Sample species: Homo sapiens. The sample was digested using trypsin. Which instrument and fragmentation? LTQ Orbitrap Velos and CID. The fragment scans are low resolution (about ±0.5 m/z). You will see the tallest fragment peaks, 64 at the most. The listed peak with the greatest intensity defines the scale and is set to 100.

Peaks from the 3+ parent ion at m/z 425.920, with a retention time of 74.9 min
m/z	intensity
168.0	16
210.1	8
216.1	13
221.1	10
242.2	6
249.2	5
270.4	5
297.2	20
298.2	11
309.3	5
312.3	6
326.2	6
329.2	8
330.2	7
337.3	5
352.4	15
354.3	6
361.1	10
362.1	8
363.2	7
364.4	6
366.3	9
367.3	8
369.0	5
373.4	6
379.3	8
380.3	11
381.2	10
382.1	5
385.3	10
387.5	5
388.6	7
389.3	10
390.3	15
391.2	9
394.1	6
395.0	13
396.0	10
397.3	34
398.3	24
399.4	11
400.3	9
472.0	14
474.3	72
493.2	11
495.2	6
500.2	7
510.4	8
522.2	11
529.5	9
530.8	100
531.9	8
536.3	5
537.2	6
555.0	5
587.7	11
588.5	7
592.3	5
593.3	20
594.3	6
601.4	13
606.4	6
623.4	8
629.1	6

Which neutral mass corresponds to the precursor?
1274.738 Da; that is (m/z − 1.00728) times 3.

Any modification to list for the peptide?
Yes (a heavy SILAC label on R11).

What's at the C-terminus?
R = arginine.

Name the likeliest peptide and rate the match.
TNLLLQAHLSR(+10)
Chance of being right: 99%

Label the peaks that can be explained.
b2 216.1 | y5(2+) 297.2 | b3 329.2 | y6(2+) 361.1 | y3 385.3 | y8(2+) 474.3 | y4 522.2 | y9(2+) 530.8 | y5 593.3 | y5+i 594.3

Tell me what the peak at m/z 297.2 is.
m/z 297.2 is y5(2+): the last 5 residues (AHLSR), charge 2+.

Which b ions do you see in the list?
b2 and b3.

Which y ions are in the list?
y3, y4, y5, y6, y8 and y9.

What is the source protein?
U5 small nuclear ribonucleoprotein 200 kDa helicase (SNRNP200, O75643), residues 1891 to 1901.